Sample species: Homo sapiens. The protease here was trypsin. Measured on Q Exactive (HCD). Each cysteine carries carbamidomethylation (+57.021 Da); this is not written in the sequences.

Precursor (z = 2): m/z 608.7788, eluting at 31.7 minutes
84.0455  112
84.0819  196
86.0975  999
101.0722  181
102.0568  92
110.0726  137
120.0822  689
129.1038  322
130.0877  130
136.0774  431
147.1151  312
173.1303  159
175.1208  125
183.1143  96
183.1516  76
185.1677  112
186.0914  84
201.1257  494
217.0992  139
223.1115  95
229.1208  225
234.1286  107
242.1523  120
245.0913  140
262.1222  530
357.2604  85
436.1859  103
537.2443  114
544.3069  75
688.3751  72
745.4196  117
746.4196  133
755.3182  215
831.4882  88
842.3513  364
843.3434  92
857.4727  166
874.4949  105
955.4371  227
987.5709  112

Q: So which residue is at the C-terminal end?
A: Lysine, K.

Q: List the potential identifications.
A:
1) FNLSSMTCEK - almost certain

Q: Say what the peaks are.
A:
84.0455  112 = imm. E-H2O
84.0819  196 = imm. K-NH3
86.0975  999 = imm. L/I
101.0722  181 = ?
102.0568  92 = imm. E
110.0726  137 = ?
120.0822  689 = imm. F
129.1038  322 = y1-H2O
130.0877  130 = y1-NH3
136.0774  431 = ?
147.1151  312 = y1
173.1303  159 = int. LS-CO
175.1208  125 = ?
183.1143  96 = int. LS-H2O
183.1516  76 = ?
185.1677  112 = ?
186.0914  84 = ?
201.1257  494 = int. LS
217.0992  139 = ?
223.1115  95 = ?
229.1208  225 = ?
234.1286  107 = a2
242.1523  120 = ?
245.0913  140 = ?
262.1222  530 = b2
357.2604  85 = ?
436.1859  103 = ?
537.2443  114 = y4
544.3069  75 = ?
688.3751  72 = ?
745.4196  117 = ?
746.4196  133 = ?
755.3182  215 = y6
831.4882  88 = ?
842.3513  364 = y7
843.3434  92 = ?
857.4727  166 = ?
874.4949  105 = ?
955.4371  227 = y8
987.5709  112 = ?

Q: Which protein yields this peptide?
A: Tissue factor pathway inhibitor 2 (TFPI2, P48307), residues 115 to 124.

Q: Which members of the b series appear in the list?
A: b2.

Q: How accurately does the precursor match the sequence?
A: Calculated m/z: 608.7705; error: +13.7 ppm.

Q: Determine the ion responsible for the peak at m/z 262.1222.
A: The peak at m/z 262.1222 is b2: the first 2 residues (FN), charge 1+.